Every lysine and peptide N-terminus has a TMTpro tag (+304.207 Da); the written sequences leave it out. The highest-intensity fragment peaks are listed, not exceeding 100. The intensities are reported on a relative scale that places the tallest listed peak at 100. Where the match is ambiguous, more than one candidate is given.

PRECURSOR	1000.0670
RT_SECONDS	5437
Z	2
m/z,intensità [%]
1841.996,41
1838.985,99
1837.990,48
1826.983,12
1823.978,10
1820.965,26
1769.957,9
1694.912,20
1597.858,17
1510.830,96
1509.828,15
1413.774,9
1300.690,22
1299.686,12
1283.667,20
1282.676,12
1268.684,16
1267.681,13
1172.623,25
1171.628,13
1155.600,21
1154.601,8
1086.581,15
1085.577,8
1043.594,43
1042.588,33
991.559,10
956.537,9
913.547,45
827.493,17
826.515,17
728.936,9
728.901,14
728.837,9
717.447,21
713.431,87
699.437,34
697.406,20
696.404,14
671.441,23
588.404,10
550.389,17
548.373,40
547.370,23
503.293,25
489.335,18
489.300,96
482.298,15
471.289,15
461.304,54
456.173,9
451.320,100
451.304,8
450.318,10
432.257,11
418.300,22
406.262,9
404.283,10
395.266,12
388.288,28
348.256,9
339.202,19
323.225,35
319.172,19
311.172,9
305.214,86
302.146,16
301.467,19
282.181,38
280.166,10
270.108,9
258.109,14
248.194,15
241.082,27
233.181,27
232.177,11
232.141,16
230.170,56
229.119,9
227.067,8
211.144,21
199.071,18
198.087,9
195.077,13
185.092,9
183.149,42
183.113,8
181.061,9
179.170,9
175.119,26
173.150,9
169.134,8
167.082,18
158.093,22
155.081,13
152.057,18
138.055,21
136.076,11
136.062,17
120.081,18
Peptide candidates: {"PSPIQEESIPIALSGR isolated at M+1": 0.90}
Modified residues: only the fixed ones | Formula: C82[13C]7H149N21[15N]2O28 | Theoretical neutral mass: 1997.1118 Da | Matched intensity: 47% | Measured neutral mass: 1998.119 Da (M+1 peak)
What each peak is: 158.09 = y1-NH3; 175.12 = y1; 232.14 = y2; 282.18 = internal PIA; 302.15 = y3-NH3; 305.21 = intact tag; 319.17 = y3; 339.20 = internal PIQ; 395.27 = internal IPIA; 432.26 = y4; 461.30 = a2; 471.29 = b2-H2O; 482.30 = internal PIALS; 489.30 = b2; 503.29 = y5; 671.44 = a4; 696.40 = y7-NH3; 697.41 = y7-NH3 13C; 699.44 = b4; 713.43 = y7; 826.52 = y8; 827.49 = b5; 913.55 = y9; 956.54 = b6; 1042.59 = y10; 1043.59 = y10 13C; 1085.58 = b7; 1086.58 = b7 13C; 1154.60 = b8-H2O; 1155.60 = b8-H2O 13C; 1171.63 = y11; 1172.62 = y11 13C; 1267.68 = b9-H2O; 1268.68 = b9-H2O 13C; 1299.69 = y12; 1300.69 = y12 13C; 1509.83 = y14; 1510.83 = y14 13C

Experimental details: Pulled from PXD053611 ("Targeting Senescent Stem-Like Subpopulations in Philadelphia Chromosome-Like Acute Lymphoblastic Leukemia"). The sample analysed here came from Mus musculus. Sample conditions: run type: fraction series; material: leukemia cells from xenograft; health: CRLF2-rearranged Ph-like B-cell acute lymphoblastic leukemia; treatment: ruxolitinib in vivo; extract: TiO2 phosphopeptide enrichment; mixed channels: ruxolitinib 0, 3, 7, 28, 56 days in two xenograft models; fraction: 9. The sample was digested using trypsin. These are HCD spectra acquired on Q Exactive HF.